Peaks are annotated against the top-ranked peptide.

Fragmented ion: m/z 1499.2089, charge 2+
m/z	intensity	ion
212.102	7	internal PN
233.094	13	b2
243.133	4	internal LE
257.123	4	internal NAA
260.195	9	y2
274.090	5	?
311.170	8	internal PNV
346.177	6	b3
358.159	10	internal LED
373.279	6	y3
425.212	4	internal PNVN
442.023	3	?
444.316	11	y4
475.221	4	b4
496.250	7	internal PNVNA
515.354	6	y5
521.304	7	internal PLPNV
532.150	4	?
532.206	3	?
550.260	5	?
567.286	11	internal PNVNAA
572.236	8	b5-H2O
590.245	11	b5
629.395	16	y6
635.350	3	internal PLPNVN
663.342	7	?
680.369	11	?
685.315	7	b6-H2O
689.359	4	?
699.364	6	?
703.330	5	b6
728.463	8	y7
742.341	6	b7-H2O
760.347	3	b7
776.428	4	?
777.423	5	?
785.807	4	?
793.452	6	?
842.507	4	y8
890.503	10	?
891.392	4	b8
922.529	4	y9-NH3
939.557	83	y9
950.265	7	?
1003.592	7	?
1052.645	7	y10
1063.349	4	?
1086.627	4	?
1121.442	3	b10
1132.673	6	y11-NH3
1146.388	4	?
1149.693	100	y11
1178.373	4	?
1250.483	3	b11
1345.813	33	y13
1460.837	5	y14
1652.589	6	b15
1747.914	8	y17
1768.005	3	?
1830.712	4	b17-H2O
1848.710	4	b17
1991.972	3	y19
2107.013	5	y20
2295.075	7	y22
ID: TMLEDLGMDDEGDDDPVPLPNVNAAILK (prob. 99%)
Modified residues: none; Chemical formula: C127H205N31O48S2; Calculated monoisotopic mass: 2996.3995 Da; Mass error: +1.3 ppm; Intensity explained: 81%; From protein: S-phase kinase-associated protein 1 (SKP1, A0A671XYE1); Protein's organism: Sparus aurata; Precursor neutral mass: 2996.403 Da; Order not fixed by the main ion series: T1-M2, G12-D14, P16-V17, L27-K28

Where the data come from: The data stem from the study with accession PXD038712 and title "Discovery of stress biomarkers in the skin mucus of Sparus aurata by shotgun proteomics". Sample: Sparus aurata. Sample details: material: skin mucus; treatment: hypoxia. Digestion of the proteins employed trypsin. Acquisition was done on Q Exactive.